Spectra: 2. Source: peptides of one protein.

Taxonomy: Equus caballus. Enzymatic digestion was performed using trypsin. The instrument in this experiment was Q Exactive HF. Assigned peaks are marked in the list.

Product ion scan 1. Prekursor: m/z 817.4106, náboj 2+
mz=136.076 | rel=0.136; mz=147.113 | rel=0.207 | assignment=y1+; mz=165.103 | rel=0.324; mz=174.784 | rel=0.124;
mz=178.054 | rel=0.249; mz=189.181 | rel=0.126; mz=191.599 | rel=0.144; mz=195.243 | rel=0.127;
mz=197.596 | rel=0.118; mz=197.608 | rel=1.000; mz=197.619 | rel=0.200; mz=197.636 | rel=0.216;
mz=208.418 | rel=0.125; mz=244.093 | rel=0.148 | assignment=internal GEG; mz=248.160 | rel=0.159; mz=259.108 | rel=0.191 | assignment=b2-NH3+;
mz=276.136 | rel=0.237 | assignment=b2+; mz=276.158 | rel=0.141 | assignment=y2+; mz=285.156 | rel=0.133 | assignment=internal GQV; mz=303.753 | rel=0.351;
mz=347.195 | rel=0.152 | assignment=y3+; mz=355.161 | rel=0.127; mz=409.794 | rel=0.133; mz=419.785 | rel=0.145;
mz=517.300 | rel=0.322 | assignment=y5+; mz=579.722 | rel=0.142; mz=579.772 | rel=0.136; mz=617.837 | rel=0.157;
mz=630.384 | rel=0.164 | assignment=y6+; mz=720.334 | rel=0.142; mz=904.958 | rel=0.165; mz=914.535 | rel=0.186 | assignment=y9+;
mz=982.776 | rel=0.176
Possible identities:
1) FQEEGEGQVLGLAEK (prob. 99%)

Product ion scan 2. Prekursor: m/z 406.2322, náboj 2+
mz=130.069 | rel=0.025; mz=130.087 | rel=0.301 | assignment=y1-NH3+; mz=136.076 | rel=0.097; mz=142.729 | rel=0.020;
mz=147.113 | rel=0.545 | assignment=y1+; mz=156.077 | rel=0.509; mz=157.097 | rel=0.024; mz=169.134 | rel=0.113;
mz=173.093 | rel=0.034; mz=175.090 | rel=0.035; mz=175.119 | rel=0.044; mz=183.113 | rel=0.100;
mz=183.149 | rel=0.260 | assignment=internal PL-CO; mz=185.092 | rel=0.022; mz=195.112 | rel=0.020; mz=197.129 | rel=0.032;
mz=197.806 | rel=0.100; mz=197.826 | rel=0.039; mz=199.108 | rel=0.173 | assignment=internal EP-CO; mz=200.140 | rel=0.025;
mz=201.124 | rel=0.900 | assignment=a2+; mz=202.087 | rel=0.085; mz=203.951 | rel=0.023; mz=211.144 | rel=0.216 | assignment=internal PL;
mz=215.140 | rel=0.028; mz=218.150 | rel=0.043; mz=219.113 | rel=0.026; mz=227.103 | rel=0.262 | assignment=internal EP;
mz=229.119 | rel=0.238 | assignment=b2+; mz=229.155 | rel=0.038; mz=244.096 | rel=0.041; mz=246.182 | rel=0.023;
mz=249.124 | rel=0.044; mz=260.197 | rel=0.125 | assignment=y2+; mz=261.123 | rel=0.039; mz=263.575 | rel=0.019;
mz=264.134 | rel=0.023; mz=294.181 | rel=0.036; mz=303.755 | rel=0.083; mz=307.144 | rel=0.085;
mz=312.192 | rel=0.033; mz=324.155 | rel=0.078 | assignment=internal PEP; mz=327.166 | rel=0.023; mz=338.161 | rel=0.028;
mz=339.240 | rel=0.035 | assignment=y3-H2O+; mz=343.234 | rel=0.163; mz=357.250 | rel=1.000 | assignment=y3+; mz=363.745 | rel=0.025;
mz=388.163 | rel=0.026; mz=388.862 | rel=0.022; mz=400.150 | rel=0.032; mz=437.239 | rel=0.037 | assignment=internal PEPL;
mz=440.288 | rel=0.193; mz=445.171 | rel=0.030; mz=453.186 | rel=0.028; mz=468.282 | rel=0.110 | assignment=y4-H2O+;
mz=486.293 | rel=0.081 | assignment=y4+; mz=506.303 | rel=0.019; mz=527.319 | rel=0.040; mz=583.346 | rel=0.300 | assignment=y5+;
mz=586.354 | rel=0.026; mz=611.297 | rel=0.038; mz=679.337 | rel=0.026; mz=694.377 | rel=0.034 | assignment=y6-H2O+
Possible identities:
1) VEPEPLK (prob. 98%)

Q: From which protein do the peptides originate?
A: Nestin (NES, F6YXF3).